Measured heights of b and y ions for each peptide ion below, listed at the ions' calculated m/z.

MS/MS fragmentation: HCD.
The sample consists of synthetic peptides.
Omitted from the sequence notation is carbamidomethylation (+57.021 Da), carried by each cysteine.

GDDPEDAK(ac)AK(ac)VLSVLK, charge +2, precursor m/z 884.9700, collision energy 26
147.113 : 6 = y1
173.056 : 1 = b2
260.197 : 12 = y2
288.083 : 4 = b3
359.265 : 6 = y3
385.135 : 4 = b4
446.297 : 23 = y4
514.178 : 7 = b5
535.353 : 1 = y9^2
559.381 : 17 = y5
629.205 : 7 = b6
658.450 : 17 = y6
700.242 : 15 = b7
741.432 : 100 = y13^2
798.946 : 11 = y14^2
828.555 : 19 = y7
870.348 : 15 = b8
899.592 : 40 = y8
941.385 : 7 = b9
1069.698 : 30 = y9
1111.490 : 6 = b10
1140.735 : 20 = y10
1210.559 : 5 = b11
1255.762 : 19 = y11
1323.643 : 5 = b12
1384.805 : 5 = y12
1410.675 : 1 = b13
1481.857 : 3 = y13

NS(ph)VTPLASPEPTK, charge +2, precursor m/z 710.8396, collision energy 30
147.113 : 2 = y1
282.049 : 6 = b2
345.213 : 13 = y3
381.117 : 2 = b3
470.261 : 12 = y9^2
482.165 : 5 = b4
520.785 : 3 = y10^2
571.309 : 15 = y5
658.341 : 17 = y6
729.378 : 14 = y7
842.462 : 5 = y8
939.515 : 100 = y9
1040.562 : 34 = y10
1139.631 : 4 = y11

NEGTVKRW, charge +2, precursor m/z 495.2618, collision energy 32
205.097 : 2 = y1
244.093 : 27 = b2
294.684 : 1 = y4^2
301.114 : 5 = b3
345.208 : 4 = y5^2
361.198 : 12 = y2
373.719 : 26 = y6^2
393.217 : 4 = b7^2
402.162 : 3 = b4
438.240 : 22 = y7^2
489.293 : 17 = y3
588.362 : 19 = y4
689.409 : 18 = y5
746.431 : 100 = y6
785.426 : 1 = b7
875.473 : 10 = y7

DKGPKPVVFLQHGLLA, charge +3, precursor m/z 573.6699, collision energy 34
203.139 : 45 = y2
244.129 : 21 = b2
312.179 : 5 = b6^2
361.713 : 17 = b7^2
411.248 : 17 = b8^2
484.782 : 10 = b9^2
510.303 : 18 = y5
526.298 : 19 = b5
541.324 : 9 = b10^2
597.356 : 6 = y11^2
605.353 : 8 = b11^2
638.362 : 11 = y6
673.883 : 15 = b12^2
702.393 : 100 = b13^2
722.420 : 30 = b7
751.446 : 16 = y7
758.935 : 75 = b14^2
815.477 : 16 = b15^2
821.488 : 39 = b8
898.515 : 26 = y8
968.556 : 9 = b9
997.583 : 6 = y9
1081.641 : 5 = b10
1193.704 : 6 = y11
1209.699 : 14 = b11

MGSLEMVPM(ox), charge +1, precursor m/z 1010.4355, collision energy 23
263.106 : 38 = y2
362.174 : 9 = y3
389.185 : 1 = b4
493.215 : 3 = y4
518.228 : 6 = b5
649.268 : 20 = b6
748.337 : 100 = b7
845.390 : 2 = b8

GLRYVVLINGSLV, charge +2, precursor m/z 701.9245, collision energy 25
118.086 : 5 = y1
231.170 : 68 = y2
318.202 : 3 = y3
327.214 : 4 = b3
375.224 : 9 = y4
401.253 : 10 = b7^2
457.795 : 26 = b8^2
490.277 : 7 = b4
514.816 : 22 = b9^2
543.327 : 31 = b10^2
586.843 : 32 = b11^2
589.346 : 48 = b5
602.351 : 20 = y6
643.385 : 8 = b12^2
688.414 : 47 = b6
715.435 : 12 = y7
801.498 : 58 = b7
814.503 : 31 = y8
914.582 : 100 = b8
1028.625 : 27 = b9
1085.647 : 13 = b10
1172.679 : 56 = b11
1285.763 : 6 = b12

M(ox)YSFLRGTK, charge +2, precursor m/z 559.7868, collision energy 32
147.113 : 9 = y1
248.160 : 2 = y2
305.182 : 6 = y3
311.106 : 23 = b2
361.221 : 2 = y6^2
398.138 : 8 = b3
404.737 : 8 = y7^2
461.283 : 9 = y4
486.269 : 8 = y8^2
574.367 : 17 = y5
721.436 : 32 = y6
808.468 : 100 = y7
814.392 : 2 = b6
871.413 : 1 = b7
971.531 : 16 = y8

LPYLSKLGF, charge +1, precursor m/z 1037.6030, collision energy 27
166.086 : 2 = y1
211.144 : 5 = b2
374.207 : 35 = b3
464.287 : 17 = y4
487.292 : 22 = b4
551.319 : 24 = y5
574.324 : 18 = b5
664.403 : 14 = y6
702.419 : 90 = b6
815.503 : 100 = b7
827.466 : 7 = y7
872.524 : 33 = b8
924.519 : 10 = y8

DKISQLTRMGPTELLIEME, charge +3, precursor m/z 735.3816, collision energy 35
148.060 : 100 = y1
244.129 : 13 = b2
279.101 : 83 = y2
357.213 : 14 = b3
408.144 : 7 = y3
444.245 : 3 = b4
521.228 : 2 = y4
565.803 : 2 = b10^2
572.304 : 3 = b5
664.853 : 7 = b12^2
685.388 : 5 = b6
729.375 : 63 = b13^2
785.917 : 85 = b14^2
786.436 : 71 = b7
842.459 : 64 = b15^2
899.001 : 13 = b16^2
942.537 : 5 = b8
963.522 : 12 = b17^2
1073.577 : 4 = b9
1130.599 : 3 = b10
1328.699 : 3 = b12

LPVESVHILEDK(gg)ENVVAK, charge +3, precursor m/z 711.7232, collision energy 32
147.113 : 45 = y1
211.144 : 40 = b2
218.150 : 77 = y2
310.213 : 9 = b3
317.218 : 36 = y3
381.711 : 59 = b7^2
416.287 : 12 = y4
438.253 : 20 = b8^2
439.255 : 9 = b4
451.259 : 5 = y7^2
530.330 : 26 = y5
559.316 : 7 = b10^2
573.293 : 11 = y9^2
625.356 : 13 = b6
629.836 : 20 = y10^2
659.372 : 23 = y6
686.378 : 6 = y11^2
754.907 : 48 = y12^2
762.414 : 53 = b7
802.420 : 6 = b13^2
847.957 : 24 = y14^2
859.441 : 9 = b14^2
875.499 : 23 = b8
901.510 : 25 = y7
912.479 : 85 = y15^2
962.013 : 100 = y16^2
1010.539 : 39 = y17^2
1016.537 : 34 = y8
1145.580 : 52 = y9
1258.664 : 71 = y10
1371.748 : 20 = y11
1508.807 : 12 = y12

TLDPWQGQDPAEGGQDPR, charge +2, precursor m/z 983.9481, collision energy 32
175.119 : 5 = y1
215.139 : 2 = b2
272.172 : 100 = y2
330.166 : 4 = b3
427.219 : 2 = b4
572.279 : 2 = y5
613.298 : 3 = b5
629.300 : 9 = y6
741.357 : 5 = b6
758.343 : 3 = y7
819.369 : 11 = y15^2
926.433 : 36 = y9
1041.460 : 8 = y10
1169.518 : 2 = y11
1226.540 : 18 = y12
1338.596 : 3 = b12
1354.598 : 5 = y13
1637.730 : 1 = y15

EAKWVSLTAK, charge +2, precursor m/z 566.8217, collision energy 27
147.113 : 20 = y1
218.150 : 15 = y2
319.198 : 15 = y3
329.182 : 7 = b3
432.282 : 5 = y4
466.782 : 59 = y8^2
502.300 : 34 = y9^2
515.261 : 12 = b4
519.314 : 46 = y5
614.330 : 5 = b5
618.382 : 73 = y6
804.461 : 100 = y7
915.493 : 5 = b8
932.556 : 12 = y8
986.531 : 5 = b9